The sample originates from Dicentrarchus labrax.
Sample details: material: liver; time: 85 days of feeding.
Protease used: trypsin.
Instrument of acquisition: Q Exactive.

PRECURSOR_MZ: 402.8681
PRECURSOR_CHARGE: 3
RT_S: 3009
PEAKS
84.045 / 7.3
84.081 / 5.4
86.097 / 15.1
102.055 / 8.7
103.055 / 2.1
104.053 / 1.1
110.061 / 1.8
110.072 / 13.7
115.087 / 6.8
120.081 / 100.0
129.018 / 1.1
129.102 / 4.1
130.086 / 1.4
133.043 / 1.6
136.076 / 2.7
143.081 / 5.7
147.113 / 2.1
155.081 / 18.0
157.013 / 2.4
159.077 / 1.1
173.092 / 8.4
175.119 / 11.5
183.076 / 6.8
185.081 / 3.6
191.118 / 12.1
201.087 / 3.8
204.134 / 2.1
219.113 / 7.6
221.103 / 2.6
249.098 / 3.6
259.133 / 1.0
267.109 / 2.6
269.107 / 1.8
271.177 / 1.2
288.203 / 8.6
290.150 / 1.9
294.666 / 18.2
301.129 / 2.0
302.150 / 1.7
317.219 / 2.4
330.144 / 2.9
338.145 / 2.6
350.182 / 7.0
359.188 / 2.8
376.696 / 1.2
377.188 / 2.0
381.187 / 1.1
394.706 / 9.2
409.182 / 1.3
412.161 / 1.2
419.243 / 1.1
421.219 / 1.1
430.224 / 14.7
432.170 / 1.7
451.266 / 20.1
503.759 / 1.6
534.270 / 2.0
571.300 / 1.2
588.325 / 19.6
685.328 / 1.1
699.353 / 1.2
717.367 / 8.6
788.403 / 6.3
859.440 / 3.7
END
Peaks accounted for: 175.119 [y(1) +R], 288.203 [y(2) +L], 451.266 [y(3) +Y], 588.325 [y(4) +H], 294.666 [y(4)++], 717.367 [y(5) +E], 359.188 [y(5)++], 788.403 [y(6) +A], 394.706 [y(6)++], 859.440 [y(7) +A], 430.224 [y(7)++], 503.759 [y(8)++ +F], 201.087 [b(2) +EA], 271.177 [y(2)-NH3], 571.300 [y(4)-NH3], 699.353 [y(5)-H2O], 350.182 [y(5)-H2O++], 421.219 [y(7)-H2O++], 183.076 [b(2)-H2O], 330.144 [b(3)-H2O], 102.055 [a(1)], 173.092 [a(2)], 115.087 [int(AA-CO)], 143.081 [int(AA)], 191.118 [int(AF-CO)], 219.113 [int(AF)], 249.098 [int(EH-H2O)], 267.109 [int(EH)], 290.150 [int(AFA)], 301.129 [int(HY)], 338.145 [int(AEH)], 409.182 [int(AAEH)], 84.045 [Imm-E-H2O], 86.097 [Imm-L/I], 110.072 [Imm-H], 120.081 [Imm-F], 136.076 [Imm-Y]
Putative IDs: {"EAFAAEHYLR": "confident"}
Modifications: none | Formula: C55H79N15O16 | Calculated mass: 1205.5829 Da | Mass error: -0.4 ppm | Share of listed intensity explained: 84% | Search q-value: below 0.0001 | Source protein: Coatomer subunit beta' (copb2, A0A8C4EJ59)